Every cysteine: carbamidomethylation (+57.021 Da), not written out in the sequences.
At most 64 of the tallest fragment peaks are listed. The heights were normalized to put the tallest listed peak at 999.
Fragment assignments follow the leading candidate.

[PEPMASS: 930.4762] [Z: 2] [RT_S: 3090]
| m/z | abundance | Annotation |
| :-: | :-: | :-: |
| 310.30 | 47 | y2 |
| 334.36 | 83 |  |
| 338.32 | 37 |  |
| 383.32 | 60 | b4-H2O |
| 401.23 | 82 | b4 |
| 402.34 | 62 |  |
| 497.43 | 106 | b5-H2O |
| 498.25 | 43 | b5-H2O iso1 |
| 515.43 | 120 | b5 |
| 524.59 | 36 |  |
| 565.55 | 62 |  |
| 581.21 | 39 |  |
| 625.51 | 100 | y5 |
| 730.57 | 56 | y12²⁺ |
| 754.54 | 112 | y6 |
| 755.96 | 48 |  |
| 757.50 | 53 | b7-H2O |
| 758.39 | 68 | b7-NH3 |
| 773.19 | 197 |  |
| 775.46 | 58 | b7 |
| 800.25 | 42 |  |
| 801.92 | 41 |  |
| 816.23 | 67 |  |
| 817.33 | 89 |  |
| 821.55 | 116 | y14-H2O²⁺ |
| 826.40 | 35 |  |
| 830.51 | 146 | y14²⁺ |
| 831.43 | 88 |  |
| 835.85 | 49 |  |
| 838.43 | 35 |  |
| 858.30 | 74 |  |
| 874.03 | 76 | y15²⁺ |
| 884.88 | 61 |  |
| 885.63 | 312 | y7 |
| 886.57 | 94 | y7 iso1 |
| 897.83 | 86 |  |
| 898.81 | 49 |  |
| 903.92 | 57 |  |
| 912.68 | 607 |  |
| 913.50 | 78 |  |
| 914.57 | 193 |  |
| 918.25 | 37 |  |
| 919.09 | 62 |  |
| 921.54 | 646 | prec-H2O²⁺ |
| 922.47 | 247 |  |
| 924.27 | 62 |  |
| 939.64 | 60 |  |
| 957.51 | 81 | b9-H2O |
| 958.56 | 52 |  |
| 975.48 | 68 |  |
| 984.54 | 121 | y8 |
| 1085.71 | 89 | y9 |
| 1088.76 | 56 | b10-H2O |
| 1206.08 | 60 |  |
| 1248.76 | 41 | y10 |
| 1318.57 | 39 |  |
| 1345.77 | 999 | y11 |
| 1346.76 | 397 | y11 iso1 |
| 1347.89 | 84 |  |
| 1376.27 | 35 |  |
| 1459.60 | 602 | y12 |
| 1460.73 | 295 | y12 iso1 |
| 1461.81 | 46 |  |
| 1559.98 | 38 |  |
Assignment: ISTVNPYTVMETTIYK, probability 0.99
Monoisotopic mass: 1858.9387 Da | Precursor mass error: -0.4 ppm | Intensity explained: 62% | Bonds covered: 11 of 15 | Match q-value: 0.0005 | Neutral mass: 1858.938 Da

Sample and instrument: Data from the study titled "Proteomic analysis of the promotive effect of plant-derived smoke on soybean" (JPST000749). Experimental condition: organism: Glycine max (soybean). Protease: trypsin. Recorded on LTQ Orbitrap. Fragment masses are of low resolution, good to about 0.5 m/z.